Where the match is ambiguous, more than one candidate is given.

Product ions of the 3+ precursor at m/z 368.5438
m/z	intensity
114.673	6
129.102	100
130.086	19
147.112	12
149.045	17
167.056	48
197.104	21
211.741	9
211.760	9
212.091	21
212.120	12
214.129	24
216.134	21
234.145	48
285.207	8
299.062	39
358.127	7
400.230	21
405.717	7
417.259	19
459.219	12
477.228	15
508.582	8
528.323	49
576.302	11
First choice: GRVSKVENSK 99%
Modifications: none; Chemical formula: C45H82N16O16; Calculated mass: 1102.6095 Da; Precursor error: +0.1 ppm; Matched intensity: 64%; Bonds covered: 6 of 9; Taxon: Bacillus subtilis; Precursor neutral mass: 1102.610 Da; Stretches of unproven order: G1-R2, V3-S4, E7-N8
Annotated peaks:
129.102	y1-H2O
528.323	b5
234.145	y2
214.129	b2
216.134	y2-H2O
197.104	b2-NH3
400.230	b4
130.086	y1-NH3
477.228	y4
147.112	y1
459.219	y4-H2O
576.302	y5
285.207	a3

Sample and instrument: Material from Bacillus subtilis subsp. subtilis str. 168 was analysed. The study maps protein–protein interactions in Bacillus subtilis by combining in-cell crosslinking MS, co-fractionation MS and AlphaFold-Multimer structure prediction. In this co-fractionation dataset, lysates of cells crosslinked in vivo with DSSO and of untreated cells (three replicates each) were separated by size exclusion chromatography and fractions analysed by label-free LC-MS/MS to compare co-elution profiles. The sample: strain: 168. Protease: trypsin. MS used: Q Exactive.